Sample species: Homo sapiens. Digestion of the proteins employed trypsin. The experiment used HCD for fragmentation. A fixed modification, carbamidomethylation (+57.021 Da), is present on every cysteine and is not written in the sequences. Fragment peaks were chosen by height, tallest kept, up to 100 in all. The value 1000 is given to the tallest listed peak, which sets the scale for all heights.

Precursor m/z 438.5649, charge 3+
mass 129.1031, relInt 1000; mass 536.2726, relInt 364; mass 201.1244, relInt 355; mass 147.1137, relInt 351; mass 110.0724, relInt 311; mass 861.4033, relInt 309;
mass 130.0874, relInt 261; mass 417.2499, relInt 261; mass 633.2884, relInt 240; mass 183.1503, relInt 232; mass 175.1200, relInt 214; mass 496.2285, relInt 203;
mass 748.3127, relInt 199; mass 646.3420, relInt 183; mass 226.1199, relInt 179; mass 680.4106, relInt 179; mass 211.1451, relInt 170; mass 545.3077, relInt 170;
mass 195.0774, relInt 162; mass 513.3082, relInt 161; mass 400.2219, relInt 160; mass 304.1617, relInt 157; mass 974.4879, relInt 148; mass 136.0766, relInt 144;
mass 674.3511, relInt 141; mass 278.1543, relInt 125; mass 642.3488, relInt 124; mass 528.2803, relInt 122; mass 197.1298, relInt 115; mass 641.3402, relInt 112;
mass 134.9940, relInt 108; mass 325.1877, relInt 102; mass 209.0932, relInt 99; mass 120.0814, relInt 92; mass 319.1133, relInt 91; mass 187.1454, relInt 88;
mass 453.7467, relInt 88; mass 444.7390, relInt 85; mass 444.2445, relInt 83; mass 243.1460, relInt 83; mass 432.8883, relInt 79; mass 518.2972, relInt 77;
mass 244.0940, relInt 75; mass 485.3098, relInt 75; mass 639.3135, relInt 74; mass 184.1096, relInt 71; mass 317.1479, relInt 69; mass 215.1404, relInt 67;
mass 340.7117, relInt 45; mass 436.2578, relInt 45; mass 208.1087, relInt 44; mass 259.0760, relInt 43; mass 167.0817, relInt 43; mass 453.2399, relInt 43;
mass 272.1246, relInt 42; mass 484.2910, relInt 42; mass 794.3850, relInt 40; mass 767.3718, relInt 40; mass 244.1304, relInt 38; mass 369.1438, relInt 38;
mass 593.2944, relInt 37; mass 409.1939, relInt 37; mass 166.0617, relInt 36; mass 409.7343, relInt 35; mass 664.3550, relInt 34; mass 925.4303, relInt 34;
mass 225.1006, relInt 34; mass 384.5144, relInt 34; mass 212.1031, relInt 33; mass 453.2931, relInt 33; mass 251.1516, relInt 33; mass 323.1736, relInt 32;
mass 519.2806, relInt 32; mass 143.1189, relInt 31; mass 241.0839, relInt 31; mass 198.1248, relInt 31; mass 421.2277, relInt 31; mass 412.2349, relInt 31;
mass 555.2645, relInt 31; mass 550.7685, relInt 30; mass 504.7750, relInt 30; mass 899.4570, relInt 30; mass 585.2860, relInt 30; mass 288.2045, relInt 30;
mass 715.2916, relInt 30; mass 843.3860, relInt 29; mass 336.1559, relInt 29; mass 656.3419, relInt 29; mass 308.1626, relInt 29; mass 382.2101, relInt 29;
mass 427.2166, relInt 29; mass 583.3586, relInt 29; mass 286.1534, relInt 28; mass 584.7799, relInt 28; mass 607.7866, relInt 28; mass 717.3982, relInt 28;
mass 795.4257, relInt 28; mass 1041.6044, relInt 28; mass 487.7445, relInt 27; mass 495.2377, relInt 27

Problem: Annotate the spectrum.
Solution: 110.0724: imm(H); 129.1031: y(1)-H2O; 130.0874: y(1)-NH3; 147.1137: y(1); 226.1199: b(2)-NH3; 243.1460: b(2); 278.1543: y(2); 317.1479: y(5)²⁺; 323.1736: b(3)-NH3; 325.1877: int(NPL); 409.1939: y(3); 409.7343: b(7)²⁺; 432.8883: parent-NH3³⁺; 436.2578: b(4)-NH3; 444.2445: b(8)-H2O²⁺; 444.7390: b(8)-NH3²⁺; 487.7445: y(8)²⁺; 496.2285: y(4); 536.2726: y(9)²⁺; 584.7799: y(10)-NH3²⁺; 585.2860: y(10)-NH3²⁺ isotope; 593.2944: y(10)²⁺; 633.2884: y(5); 748.3127: y(6); 843.3860: y(7)-H2O; 861.4033: y(7); 974.4879: y(8)

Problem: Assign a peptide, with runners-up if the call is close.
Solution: KNPLIDHSMMK
Posterior probability: 0.99

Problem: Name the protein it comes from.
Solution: Centrosomal protein of 78 kDa (CEP78, Q5JTW2), residues 293 to 303.

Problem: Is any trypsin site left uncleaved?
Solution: 1, namely after K1.

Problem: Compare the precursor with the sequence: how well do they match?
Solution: With a calculated m/z of 438.5617, the error comes to +7.4 ppm.

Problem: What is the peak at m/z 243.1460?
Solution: The ion observed at m/z 243.1460 is b(2). It represents the first 2 residues (KN), charge 1+.